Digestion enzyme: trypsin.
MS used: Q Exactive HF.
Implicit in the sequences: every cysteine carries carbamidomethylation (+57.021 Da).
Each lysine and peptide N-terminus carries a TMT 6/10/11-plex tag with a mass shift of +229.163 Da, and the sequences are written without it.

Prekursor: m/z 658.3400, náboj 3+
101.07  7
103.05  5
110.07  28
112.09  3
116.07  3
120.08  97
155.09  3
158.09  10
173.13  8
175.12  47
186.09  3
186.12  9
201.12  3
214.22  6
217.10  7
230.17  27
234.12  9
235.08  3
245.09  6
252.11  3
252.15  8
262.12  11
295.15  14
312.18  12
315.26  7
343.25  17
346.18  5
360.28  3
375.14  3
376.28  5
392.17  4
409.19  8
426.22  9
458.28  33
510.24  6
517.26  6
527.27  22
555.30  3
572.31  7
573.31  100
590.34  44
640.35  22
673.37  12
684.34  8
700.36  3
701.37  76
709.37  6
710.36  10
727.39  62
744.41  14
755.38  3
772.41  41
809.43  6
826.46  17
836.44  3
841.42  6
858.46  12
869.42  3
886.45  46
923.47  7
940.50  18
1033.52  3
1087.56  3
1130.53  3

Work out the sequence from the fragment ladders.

Precursor (3+) at m/z 658.3400: neutral mass 1971.998 Da.

y series read C-terminus first; origin at water plus a proton (19.018):
y1 175.12: +156.10 = R
y2 312.18: +137.06 = H
y3 426.22: +114.04 = N
y4 527.27: +101.05 = T
y5 640.35: +113.08 = L/I
y6 727.39: +87.04 = S
y7 826.46: +99.07 = V
y8 940.50: +114.04 = N
y9 1087.56: +147.06 = F
The whole peptide (MH+) lies 885.45 above the last y ion, matching unidentified residues

Here is the b series, read from the N-terminus and starting from a proton (1.007):
b1 343.25: +342.24 = L/I with the terminal +229.16
b2 458.28: +115.03 = D
b3 573.31: +115.03 = D
b4 701.37: +128.06 = Q
b5 772.41: +71.04 = A
b6 886.45: +114.04 = N
b7 1033.52: +147.07 = F

The match is LDDQANFNVSLTNHR (calculated mass 1971.997 Da). These steps cannot tell L from I.

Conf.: 99%
Peak labels: 101.07 (Q immonium) | 110.07 (H immonium) | 112.09 (R-NH3 immonium) | 120.08 (F immonium) | 158.09 (y1-NH3) | 173.13 (SL-CO internal) | 175.12 (y1) | 186.09 (AN internal) | 201.12 (SL internal) | 230.17 (intact tag) | 234.12 (NF-CO internal) | 252.11 (NH internal) | 262.12 (NF internal) | 295.15 (y2-NH3) | 312.18 (y2) | 315.26 (a1) | 343.25 (b1) | 409.19 (y3-NH3) | 426.22 (y3) | 458.28 (b2) | 510.24 (y4-NH3) | 527.27 (y4) | 555.30 (b3-H2O) | 573.31 (b3) | 640.35 (y5) | 673.37 (a4) | 684.34 (b4-NH3) | 701.37 (b4) | 709.37 (y6-H2O) | 710.36 (y6-NH3) | 727.39 (y6) | 744.41 (a5) | 755.38 (b5-NH3) | 772.41 (b5) | 809.43 (y7-NH3) | 826.46 (y7) | 858.46 (a6) | 869.42 (b6-NH3) | 886.45 (b6) | 923.47 (y8-NH3) | 940.50 (y8) | 1033.52 (b7) | 1087.56 (y9) | 1130.53 (b8-NH3)